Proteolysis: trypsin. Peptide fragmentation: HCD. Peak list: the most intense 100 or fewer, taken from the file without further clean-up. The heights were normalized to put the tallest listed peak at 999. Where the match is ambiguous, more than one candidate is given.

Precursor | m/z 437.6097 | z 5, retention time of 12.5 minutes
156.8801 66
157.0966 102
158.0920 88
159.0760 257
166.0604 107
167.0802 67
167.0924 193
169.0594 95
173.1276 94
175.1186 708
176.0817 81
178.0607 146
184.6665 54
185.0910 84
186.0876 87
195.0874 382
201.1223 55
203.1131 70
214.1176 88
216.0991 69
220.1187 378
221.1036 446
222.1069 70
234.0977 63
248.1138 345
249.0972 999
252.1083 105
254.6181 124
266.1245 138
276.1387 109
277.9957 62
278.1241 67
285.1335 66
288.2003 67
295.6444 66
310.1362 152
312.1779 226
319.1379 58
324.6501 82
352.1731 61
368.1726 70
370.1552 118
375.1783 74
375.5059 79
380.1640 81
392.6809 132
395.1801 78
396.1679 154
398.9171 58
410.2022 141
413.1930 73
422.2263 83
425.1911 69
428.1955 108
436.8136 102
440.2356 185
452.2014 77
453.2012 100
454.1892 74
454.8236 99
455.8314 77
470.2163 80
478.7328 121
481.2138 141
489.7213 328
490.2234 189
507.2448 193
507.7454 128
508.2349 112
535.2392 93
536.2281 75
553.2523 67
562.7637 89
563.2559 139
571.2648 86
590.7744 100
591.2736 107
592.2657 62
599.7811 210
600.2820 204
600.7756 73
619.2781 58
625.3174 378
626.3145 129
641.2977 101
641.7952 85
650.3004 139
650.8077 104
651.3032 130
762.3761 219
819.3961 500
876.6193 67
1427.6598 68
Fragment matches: y1+ +R (175.1186); y2+ +H (312.1779); y3+ +Q (440.2356); y5+ +GQ (625.3174); y6+ +H (762.3761); y7+ +G (819.3961); y7++ (410.2022); y8++ +H (478.7328); y9++ +G (507.2448); y11++ +GQ (599.7811); y12++ +T (650.3004); b2+ +QH (266.1245); b3+ +F (413.1930); b4+ +G (470.2163); b5+ +T (571.2648); y1-NH3+ (158.0920); y3-H2O+ (422.2263); y4-NH3++ (276.1387); y10-NH3++ (562.7637); y12-H2O++ (641.2977); b2-H2O+ (248.1138); b2-NH3+ (249.0972); b3-H2O+ (395.1801); b3-NH3+ (396.1679); b4-H2O+ (452.2014); b5-H2O+ (553.2523); internal GV (157.0966); internal GT (159.0760); internal GH-CO (167.0924); internal VT-CO (173.1276); internal GQ (186.0876); internal GH (195.0874); internal VT (201.1223); internal GGV (214.1176); internal TGG (216.0991); internal GHG (252.1083); internal HF (285.1335); y9++ M+1 (507.7454); y11++ M+1 (600.2820); y12-H2O++ M+1 (641.7952); y12++ M+1 (650.8077); y12++ M+2 (651.3032)
Assignment: QHFGTTGGVTGQGHGHGQQHR, probability 99%
PTMs: none
Molecular formula: C90H134N36O29
Precursor mass error: +0.2 ppm
Bond coverage: 14 of 20
Observed mass: 2183.012 Da